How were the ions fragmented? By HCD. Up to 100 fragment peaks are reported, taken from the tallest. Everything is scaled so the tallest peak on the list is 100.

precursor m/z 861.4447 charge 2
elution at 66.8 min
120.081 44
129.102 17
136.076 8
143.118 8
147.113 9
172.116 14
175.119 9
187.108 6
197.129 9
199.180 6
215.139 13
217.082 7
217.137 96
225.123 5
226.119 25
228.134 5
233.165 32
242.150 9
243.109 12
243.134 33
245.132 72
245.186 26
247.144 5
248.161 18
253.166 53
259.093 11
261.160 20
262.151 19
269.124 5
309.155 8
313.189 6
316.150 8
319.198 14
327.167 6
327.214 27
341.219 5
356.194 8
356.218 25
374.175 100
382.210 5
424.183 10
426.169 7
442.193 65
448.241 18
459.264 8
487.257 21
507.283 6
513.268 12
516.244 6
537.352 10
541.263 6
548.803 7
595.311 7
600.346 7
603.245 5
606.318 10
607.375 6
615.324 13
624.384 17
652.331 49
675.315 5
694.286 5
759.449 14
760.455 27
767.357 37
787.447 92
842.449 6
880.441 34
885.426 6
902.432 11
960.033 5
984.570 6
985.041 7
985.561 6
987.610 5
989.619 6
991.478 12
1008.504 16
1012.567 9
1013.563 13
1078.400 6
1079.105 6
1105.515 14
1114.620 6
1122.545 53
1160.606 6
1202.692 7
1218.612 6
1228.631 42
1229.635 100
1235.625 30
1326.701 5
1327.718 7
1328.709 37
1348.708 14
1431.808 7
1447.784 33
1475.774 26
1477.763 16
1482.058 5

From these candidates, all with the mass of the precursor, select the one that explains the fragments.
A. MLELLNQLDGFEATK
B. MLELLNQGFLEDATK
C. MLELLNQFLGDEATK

A, sequence MLELLNQLDGFEATK. Matching b and y ions: 18 for A, 14 for B and 15 for C.

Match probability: 99%
Ion assignments: 120.08 is immonium F | 129.10 is y1-H2O | 147.11 is y1 | 217.14 is a2 | 245.13 is b2 | 248.16 is y2 | 319.20 is y3 | 341.22 is internal LLN | 356.19 is internal LNQ | 356.22 is internal LEL | 374.18 is b3 | 448.24 is y4 | 459.26 is a4 | 487.26 is b4 | 595.31 is y5 | 600.35 is b5 | 652.33 is y6 | 767.36 is y7 | 842.45 is b7 | 880.44 is y8 | 991.48 is y9-NH3 | 1008.50 is y9 | 1105.52 is y10-NH3 | 1122.55 is y10 | 1218.61 is y11-NH3 | 1235.63 is y11 | 1348.71 is y12 | 1477.76 is y13